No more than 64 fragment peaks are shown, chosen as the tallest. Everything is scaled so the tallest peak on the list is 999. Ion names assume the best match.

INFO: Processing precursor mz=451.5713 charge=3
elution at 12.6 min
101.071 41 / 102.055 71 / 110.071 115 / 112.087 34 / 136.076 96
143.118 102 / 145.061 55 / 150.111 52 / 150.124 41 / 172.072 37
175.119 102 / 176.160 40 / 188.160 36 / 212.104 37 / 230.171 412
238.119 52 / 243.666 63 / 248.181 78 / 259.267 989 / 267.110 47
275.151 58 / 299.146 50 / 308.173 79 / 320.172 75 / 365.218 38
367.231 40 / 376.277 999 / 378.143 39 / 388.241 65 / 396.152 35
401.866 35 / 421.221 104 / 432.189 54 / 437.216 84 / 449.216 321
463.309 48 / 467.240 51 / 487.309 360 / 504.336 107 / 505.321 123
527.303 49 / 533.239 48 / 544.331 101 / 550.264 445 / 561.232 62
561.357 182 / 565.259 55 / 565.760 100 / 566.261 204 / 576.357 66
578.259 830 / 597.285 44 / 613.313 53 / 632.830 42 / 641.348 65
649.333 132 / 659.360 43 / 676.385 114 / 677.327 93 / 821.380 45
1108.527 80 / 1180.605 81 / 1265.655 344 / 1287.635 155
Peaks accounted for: Q immonium = 101.071 | E immonium = 102.055 | R-NH3 immonium = 112.087 | Y immonium = 136.076 | tag ion = 230.171 | b2 = 320.172 | y1 = 376.277 | a3 = 421.221 | b3-NH3 = 432.189 | b3 = 449.216 | y2-NH3 = 487.309 | y2 = 504.336 | y3-NH3 = 544.331 | a4 = 550.264 | b4-NH3 = 561.232 | y3 = 561.357 | b4 = 578.259 | a5 = 649.333 | y4-NH3 = 659.360 | y4 = 676.385 | b5 = 677.327
Candidate: RYEEVDGQK[TMT6plex] (0.99)
Mods: a TMT 6/10/11-plex tag on K9 | Elemental formula: C55[13C]4H94N15[15N]O20 | Calculated mass: 1351.6935 Da | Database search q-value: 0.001

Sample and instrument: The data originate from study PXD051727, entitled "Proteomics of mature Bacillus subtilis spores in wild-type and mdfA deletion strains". The sample comes from Bacillus subtilis PY79. Experimental condition: strain: PY79; material: mature spores; extract: high pH reversed-phase peptide fraction; fraction: 1. Proteolytic enzyme: trypsin. Measurements were performed with Orbitrap Fusion as the instrument.